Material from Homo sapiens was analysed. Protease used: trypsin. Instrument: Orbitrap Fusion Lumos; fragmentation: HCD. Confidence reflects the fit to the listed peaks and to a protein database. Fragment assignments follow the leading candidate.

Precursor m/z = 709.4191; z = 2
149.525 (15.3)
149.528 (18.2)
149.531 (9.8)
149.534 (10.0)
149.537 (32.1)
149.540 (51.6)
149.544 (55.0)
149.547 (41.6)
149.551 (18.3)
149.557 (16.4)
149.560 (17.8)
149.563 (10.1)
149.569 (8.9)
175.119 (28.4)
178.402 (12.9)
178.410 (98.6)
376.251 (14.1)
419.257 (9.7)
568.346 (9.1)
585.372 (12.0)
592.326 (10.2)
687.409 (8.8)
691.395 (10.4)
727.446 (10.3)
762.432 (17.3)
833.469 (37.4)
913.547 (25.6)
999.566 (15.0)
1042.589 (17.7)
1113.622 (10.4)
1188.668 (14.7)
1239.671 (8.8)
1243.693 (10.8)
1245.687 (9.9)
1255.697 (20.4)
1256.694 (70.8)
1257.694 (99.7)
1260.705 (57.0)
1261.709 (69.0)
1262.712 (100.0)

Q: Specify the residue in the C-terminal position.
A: R, arginine.

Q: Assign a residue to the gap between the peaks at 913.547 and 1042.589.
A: The spacing comes out at 129.042. That corresponds to glutamate (E), residue mass 129.043.

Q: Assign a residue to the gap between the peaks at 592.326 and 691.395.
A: That is a gap of 99.069, so it matches valine (V) (residue mass 99.068).

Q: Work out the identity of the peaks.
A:
* 175.119 = y1
* 376.251 = b1
* 568.346 = y5-17
* 585.372 = y5
* 592.326 = b3
* 691.395 = b4
* 727.446 = y7
* 762.432 = b5
* 833.469 = b6
* 913.547 = y9
* 1042.589 = y10

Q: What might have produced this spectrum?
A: [TMTpro]-AESVAAPITVR, 0.99

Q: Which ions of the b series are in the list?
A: b1, b3, b4, b5 and b6.

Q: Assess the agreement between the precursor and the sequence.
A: We calculate m/z 709.4203, so the error is -1.7 ppm.